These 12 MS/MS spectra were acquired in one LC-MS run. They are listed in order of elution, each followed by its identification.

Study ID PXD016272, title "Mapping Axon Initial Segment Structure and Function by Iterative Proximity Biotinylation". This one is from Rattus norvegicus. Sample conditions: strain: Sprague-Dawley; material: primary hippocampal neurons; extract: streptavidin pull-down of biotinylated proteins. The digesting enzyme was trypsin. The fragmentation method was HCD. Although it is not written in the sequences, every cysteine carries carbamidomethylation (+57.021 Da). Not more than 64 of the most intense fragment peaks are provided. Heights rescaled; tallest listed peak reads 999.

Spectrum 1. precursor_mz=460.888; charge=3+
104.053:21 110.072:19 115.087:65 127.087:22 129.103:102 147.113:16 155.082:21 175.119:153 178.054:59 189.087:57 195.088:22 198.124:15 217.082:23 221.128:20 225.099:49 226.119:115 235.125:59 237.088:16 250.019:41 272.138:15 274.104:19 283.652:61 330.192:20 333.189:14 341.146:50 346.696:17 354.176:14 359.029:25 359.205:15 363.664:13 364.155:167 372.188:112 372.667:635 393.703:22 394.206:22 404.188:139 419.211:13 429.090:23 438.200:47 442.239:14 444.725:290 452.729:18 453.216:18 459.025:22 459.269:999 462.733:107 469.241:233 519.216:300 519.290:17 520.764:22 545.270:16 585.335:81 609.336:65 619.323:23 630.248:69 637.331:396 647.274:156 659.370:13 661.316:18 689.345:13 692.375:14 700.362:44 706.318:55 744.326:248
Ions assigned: 175.119 is y1 +R, 404.188 is y4 +GGD, 519.216 is y5 +D, 647.274 is y6 +Q, 744.326 is y7 +P, 372.667 is y7++, 372.188 is b4, 469.241 is b5 +P, 235.125 is b5++, 283.652 is b6++ +P, 637.331 is b7 +A, 272.138 is y2-H2O, 630.248 is y6-NH3, 363.664 is y7-H2O++, 364.155 is y7-NH3++, 354.176 is b4-H2O, 226.119 is b5-H2O++, 619.323 is b7-H2O, 609.336 is a7, 127.087 is int GP-CO, 155.082 is int GP, 341.146 is int PQD, 394.206 is int PAPQ
Peptide call: KADGPPAPQDGGDR
Posterior probability: 99%
Bond coverage: 8 of 13 | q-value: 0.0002 | Neutral mass: 1379.642 Da

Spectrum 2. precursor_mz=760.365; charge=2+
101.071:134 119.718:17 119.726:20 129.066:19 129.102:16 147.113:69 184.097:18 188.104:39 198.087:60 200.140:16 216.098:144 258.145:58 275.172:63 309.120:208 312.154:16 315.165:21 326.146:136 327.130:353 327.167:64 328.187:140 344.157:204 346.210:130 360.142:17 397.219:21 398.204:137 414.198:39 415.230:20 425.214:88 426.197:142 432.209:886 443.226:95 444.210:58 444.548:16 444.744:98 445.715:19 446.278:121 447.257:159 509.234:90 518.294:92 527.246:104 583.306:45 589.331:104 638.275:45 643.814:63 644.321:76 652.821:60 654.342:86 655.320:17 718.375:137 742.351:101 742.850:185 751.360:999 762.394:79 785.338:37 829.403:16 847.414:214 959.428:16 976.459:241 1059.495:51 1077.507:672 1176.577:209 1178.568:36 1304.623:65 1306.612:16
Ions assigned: 147.113 is y1 +K, 275.172 is y2 +Q, 346.210 is y3 +A, 447.257 is y4 +T, 518.294 is y5 +A, 589.331 is y6 +A, 718.375 is y7 +E, 847.414 is y8 +E, 976.459 is y9 +E, 1077.507 is y10 +T, 1176.577 is y11 +V, 1304.623 is y12 +Q, 652.821 is y12++, 216.098 is b2 +QS, 344.157 is b3 +Q, 443.226 is b4 +V, 129.102 is y1-H2O, 258.145 is y2-NH3, 829.403 is y8-H2O, 959.428 is y9-NH3, 1059.495 is y10-H2O, 643.814 is y12-H2O++, 198.087 is b2-H2O, 326.146 is b3-H2O, 327.130 is b3-NH3, 425.214 is b4-H2O, 426.197 is b4-NH3, 527.246 is b5-NH3, 785.338 is b7-NH3, 101.071 is a1, 188.104 is a2, 415.230 is a4, 751.360 is precursor-H2O++, 315.165 is int SQV, 360.142 is int TEE, 644.321 is y12-H2O++ isotope
Peptide call: QSQVTEEEAATAQK
Posterior probability: 99%
Bond coverage: 12 of 13 | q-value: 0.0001 | Neutral mass: 1518.715 Da

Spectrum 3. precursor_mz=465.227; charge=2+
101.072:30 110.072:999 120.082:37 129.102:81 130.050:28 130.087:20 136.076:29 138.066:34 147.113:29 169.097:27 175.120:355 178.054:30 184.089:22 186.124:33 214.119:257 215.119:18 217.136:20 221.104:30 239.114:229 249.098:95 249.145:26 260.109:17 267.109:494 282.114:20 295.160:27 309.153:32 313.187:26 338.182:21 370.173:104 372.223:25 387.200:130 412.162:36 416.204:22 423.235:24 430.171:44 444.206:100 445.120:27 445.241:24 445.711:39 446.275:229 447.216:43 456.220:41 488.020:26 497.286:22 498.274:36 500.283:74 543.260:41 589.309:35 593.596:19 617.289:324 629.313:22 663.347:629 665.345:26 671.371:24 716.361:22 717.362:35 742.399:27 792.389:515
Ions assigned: 175.120 is y1 +R, 387.200 is y3 +PD, 500.283 is y4 +L, 663.347 is y5 +Y, 792.389 is y6 +E, 267.109 is b2 +HE, 430.171 is b3 +Y, 543.260 is b4 +L, 370.173 is y3-NH3, 249.098 is b2-H2O, 412.162 is b3-H2O, 239.114 is a2, 456.220 is precursor-H2O++, 110.072 is imm. H, 136.076 is imm. Y
Peptide call: HEYLPDR
Posterior probability: 99%
Bond coverage: 5 of 6 | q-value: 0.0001 | Neutral mass: 928.439 Da

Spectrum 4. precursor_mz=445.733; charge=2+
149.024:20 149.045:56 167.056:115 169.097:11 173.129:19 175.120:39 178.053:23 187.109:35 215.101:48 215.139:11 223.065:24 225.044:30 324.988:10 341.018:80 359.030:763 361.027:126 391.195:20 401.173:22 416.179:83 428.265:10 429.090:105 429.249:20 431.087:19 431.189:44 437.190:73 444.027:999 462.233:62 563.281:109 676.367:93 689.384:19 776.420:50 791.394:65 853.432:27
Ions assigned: 175.120 is y1 +R, 391.195 is y3 +SE, 462.233 is y4 +A, 563.281 is y5 +T, 676.367 is y6 +L, 791.394 is y7 +D, 215.101 is b2 +VD, 187.109 is a2
Peptide call: VDLTASER
Posterior probability: 90%
Bond coverage: 6 of 7 | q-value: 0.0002 | Neutral mass: 889.451 Da

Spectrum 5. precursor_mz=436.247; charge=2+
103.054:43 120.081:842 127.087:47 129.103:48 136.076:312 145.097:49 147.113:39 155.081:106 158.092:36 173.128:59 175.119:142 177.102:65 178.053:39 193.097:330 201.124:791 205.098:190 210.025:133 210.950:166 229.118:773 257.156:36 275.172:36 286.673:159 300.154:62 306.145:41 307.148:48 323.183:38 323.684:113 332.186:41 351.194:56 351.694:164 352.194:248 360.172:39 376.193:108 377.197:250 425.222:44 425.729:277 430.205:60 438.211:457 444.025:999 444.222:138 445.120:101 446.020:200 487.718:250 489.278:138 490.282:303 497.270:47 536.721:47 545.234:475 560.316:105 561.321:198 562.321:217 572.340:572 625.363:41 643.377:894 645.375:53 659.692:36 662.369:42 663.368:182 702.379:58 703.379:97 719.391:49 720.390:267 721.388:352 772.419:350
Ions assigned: 147.113 is y1 +K, 275.172 is y2 +Q, 572.340 is y5 +PSL, 286.673 is y5++, 643.377 is y6 +A, 772.419 is y7 +E, 229.118 is b2 +VE, 300.154 is b3 +A, 129.103 is y1-H2O, 625.363 is y6-H2O, 201.124 is a2
Peptide call: VEAPSLQK
Posterior probability: 99%
Bond coverage: 5 of 7 | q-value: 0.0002 | Neutral mass: 870.479 Da

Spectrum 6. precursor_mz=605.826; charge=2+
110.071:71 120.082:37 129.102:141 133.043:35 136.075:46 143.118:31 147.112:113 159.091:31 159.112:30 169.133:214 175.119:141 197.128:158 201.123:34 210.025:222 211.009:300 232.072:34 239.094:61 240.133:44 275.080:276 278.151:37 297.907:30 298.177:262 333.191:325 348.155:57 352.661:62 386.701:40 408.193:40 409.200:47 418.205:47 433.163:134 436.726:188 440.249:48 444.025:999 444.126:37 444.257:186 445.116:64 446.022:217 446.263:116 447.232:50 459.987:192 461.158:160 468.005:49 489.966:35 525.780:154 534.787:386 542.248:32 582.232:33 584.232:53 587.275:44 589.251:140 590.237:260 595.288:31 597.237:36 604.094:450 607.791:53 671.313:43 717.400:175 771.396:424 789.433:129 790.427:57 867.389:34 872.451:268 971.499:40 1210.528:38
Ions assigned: 175.119 is y1 +R, 444.257 is y4 +PAT, 771.396 is y7 +PTE, 872.451 is y8 +T, 436.726 is y8++, 534.787 is y10++ +PV, 240.133 is b3 +AAP, 440.249 is b5 +VT, 525.780 is y10-H2O++, 298.177 is int PVT
Peptide call: AAPVTPTEPATR
Posterior probability: 99%
Bond coverage: 6 of 11 | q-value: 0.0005 | Neutral mass: 1209.637 Da

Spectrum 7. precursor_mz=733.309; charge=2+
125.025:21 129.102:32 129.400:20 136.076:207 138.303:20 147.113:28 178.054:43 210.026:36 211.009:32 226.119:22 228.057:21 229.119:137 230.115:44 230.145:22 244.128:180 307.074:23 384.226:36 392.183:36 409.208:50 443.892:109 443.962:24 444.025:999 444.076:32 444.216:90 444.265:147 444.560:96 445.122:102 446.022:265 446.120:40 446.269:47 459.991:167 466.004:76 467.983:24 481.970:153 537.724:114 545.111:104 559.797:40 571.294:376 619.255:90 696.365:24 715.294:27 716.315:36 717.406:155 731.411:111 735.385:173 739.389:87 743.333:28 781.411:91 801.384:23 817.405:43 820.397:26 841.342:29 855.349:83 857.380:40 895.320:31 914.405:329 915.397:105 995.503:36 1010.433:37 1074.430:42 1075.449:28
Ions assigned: 571.294 is y6, 743.333 is y8 +GD, 857.380 is y10 +GG, 914.405 is y11 +G, 1074.430 is y12 +C, 537.724 is y12++, 619.255 is y13++ +Y, 229.119 is b2 +LD, 392.183 is b3 +Y, 895.320 is b9, 136.076 is imm. Y
Peptide call: LDYCGGGGDPGGGQR
Posterior probability: 90%
Bond coverage: 6 of 14 | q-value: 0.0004 | Neutral mass: 1464.603 Da

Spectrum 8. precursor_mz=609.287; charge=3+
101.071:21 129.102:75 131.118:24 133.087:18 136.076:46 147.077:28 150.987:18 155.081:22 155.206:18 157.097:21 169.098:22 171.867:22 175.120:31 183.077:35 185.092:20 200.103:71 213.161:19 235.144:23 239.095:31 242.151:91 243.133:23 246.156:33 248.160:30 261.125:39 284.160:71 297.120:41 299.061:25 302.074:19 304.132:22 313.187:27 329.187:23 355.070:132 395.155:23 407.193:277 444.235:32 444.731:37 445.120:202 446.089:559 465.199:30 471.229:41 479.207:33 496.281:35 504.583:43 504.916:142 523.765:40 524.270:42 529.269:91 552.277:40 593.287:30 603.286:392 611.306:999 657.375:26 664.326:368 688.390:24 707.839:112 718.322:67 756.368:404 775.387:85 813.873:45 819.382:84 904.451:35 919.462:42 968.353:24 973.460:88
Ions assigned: 175.120 is y1 +R, 246.156 is y2 +A, 529.269 is y5 +PGE, 657.375 is y6 +K, 329.187 is y6++, 664.326 is y12++, 707.839 is y13++ +S, 756.368 is y14++ +P, 504.583 is y14+++, 813.873 is y15++ +D, 200.103 is b2 +QA, 183.077 is b2-NH3, 297.120 is b3-H2O, 395.155 is b4-NH3, 101.071 is a1, 603.286 is precursor-H2O+++
Peptide call: QADPSPNCLADKPGEAR
Posterior probability: 99%
Bond coverage: 8 of 16 | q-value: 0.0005 | Neutral mass: 1824.839 Da

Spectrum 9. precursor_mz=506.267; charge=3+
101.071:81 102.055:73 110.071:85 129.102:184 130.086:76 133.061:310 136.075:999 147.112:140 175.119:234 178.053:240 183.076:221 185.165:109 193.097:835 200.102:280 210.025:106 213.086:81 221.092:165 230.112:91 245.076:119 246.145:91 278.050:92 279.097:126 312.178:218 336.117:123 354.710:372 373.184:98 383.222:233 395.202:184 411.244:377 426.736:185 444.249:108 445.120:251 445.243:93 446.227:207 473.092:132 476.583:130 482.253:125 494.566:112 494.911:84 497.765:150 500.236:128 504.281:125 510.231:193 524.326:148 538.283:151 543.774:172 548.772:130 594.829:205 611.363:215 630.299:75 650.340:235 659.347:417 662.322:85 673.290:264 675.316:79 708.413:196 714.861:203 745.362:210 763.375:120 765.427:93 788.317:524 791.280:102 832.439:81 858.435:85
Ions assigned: 147.112 is y1 +K, 832.439 is y7, 538.283 is y9++ +DK, 594.829 is y10++ +L, 659.347 is y11++ +E, 200.102 is b2 +AQ, 129.102 is y1-H2O, 130.086 is y1-NH3, 650.340 is y11-H2O++, 714.861 is y12-NH3++, 183.076 is b2-NH3, 101.071 is imm. Q, 102.055 is imm. E
Peptide call: AQELDKTQDELVK
Posterior probability: 90%
Bond coverage: 5 of 12 | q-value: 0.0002 | Neutral mass: 1515.779 Da
Probably mixed in: QEYDESGPSIVHR (3+, m/z 506.24): 175.119 is y1, 312.178 is y2, 411.244 is y3, 524.326 is y4, 611.363 is y5, 708.413 is y6

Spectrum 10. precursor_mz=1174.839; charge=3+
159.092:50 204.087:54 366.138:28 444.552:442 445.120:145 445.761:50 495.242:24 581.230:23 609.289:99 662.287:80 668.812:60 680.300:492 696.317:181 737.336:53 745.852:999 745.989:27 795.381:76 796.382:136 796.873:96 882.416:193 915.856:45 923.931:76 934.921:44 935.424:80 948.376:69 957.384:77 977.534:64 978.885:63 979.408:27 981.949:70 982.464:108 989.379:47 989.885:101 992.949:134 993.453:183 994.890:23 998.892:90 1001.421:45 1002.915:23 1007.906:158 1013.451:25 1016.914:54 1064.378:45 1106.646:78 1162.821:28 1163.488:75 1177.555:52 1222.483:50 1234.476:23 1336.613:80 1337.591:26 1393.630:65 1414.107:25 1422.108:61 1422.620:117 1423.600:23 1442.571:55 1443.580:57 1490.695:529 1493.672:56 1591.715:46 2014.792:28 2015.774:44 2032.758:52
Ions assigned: 495.242 is y5, 609.289 is y6 +N, 696.317 is y7 +S, 795.381 is y8 +V, 882.416 is y9 +S, 1336.613 is y13, 668.812 is y13++, 1393.630 is y14 +G, 1490.695 is y15 +P, 745.852 is y15++, 1591.715 is y16 +T, 796.382 is y16++, 1422.108 is y27++, 581.230 is b5, 680.300 is b6 +V, 1222.483 is b11, 1442.571 is b13 +GY, 915.856 is b16++ +WDS, 1016.914 is b18++ +TT, 1414.107 is b26++, 737.336 is y15-NH3++, 662.287 is b6-H2O, 957.384 is b17-H2O++, 2014.792 is b18-H2O, 2015.774 is b18-NH3, 1007.906 is b18-H2O++, 159.092 is imm. W, 1422.620 is y27++ isotope, 1443.580 is b13 isotope
Peptide call: EHQEGVPNSDEGYWDSTTPGPEEVSVSNSSSSK
Posterior probability: 90%
Bond coverage: 14 of 32 | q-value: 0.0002 | Neutral mass: 3521.495 Da

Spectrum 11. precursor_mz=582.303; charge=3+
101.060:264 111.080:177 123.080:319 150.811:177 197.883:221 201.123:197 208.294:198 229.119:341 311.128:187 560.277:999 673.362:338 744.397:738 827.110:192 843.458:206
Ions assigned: 560.277 is y5, 673.362 is y6 +L, 744.397 is y7 +A, 843.458 is y8 +V, 229.119 is b2 +DL, 201.123 is a2
Peptide call: DLIEQATMVALEQAGR
Posterior probability: 90%
Bond coverage: 5 of 15 | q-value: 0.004 | Neutral mass: 1743.887 Da

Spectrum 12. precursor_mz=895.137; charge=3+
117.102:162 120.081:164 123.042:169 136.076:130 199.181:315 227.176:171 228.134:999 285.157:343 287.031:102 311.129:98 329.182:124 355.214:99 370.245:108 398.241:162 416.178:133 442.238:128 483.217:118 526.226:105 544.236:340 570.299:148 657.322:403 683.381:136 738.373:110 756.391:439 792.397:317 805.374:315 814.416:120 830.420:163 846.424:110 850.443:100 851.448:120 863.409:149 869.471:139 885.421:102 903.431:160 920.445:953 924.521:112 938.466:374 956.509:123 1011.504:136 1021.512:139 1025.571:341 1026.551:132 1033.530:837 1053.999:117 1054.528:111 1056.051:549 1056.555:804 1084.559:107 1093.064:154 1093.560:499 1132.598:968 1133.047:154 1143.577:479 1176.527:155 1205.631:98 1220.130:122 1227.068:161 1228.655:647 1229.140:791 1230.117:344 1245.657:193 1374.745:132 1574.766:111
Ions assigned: 355.214 is y3 +AHK, 442.238 is y4 +S, 570.299 is y5 +Q, 683.381 is y6 +L, 924.521 is y8 +QL, 1025.571 is y9 +T, 956.509 is y17++, 1093.064 is y20++ +GSE, 1143.577 is y21++ +T, 1228.655 is y23++ +GL, 228.134 is b2 +VQ, 285.157 is b3 +G, 398.241 is b4 +L, 1056.051 is y19-NH3++, 1084.559 is y20-NH3++, 1220.130 is y23-NH3++, 370.245 is a4, 329.182 is int NIT, 120.081 is imm. F, 1056.555 is y19-NH3++ isotope
Peptide call: VQGLTGSEGQVFVENITQLLQSAHK
Posterior probability: 90%
Bond coverage: 11 of 24 | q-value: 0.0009 | Neutral mass: 2682.389 Da
Probably mixed in: TGDAAQIVIGAGINMAMR (2+, m/z 894.96): 416.178 is b5, 544.236 is b6, 657.322 is b7, 756.391 is b8, 869.471 is b9, 920.445 is y9, 1033.530 is y10, 1132.598 is y11